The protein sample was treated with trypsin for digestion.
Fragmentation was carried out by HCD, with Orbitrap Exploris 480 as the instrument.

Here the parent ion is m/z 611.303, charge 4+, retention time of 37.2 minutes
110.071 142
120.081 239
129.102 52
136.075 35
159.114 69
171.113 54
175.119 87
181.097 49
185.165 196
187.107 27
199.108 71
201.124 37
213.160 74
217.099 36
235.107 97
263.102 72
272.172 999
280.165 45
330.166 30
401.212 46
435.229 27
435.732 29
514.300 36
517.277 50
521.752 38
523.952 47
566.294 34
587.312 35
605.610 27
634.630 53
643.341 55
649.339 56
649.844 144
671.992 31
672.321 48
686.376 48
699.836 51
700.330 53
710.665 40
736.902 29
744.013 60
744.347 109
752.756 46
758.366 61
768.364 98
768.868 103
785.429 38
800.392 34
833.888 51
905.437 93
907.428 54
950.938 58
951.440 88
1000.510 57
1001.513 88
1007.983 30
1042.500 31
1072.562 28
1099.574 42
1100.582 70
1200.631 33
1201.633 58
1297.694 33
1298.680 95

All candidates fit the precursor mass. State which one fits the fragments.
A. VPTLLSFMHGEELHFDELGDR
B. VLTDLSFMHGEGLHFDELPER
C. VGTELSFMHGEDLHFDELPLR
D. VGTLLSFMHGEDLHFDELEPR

Answer B: VLTDLSFMHGEGLHFDELPER.

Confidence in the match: near certain
Peak identities:
  175.119 y_1+
  401.212 y_3+
  514.300 y_4+
  643.341 y_5+
  758.366 y_6+
  905.437 y_7+
  1042.500 y_8+
  521.752 y_8++
  699.836 y_12++
  768.364 y_13++
  833.888 y_14++
  907.428 y_15++
  950.938 y_16++
  671.992 y_17+++
  744.013 y_19+++
  213.160 b_2+
  185.165 a_2+
  330.166 int LTD
  110.071 H immonium
  120.081 F immonium
  672.321 y_17+++ iso1
  744.347 y_19+++ iso1
  768.868 y_13++ iso1
  951.440 y_16++ iso1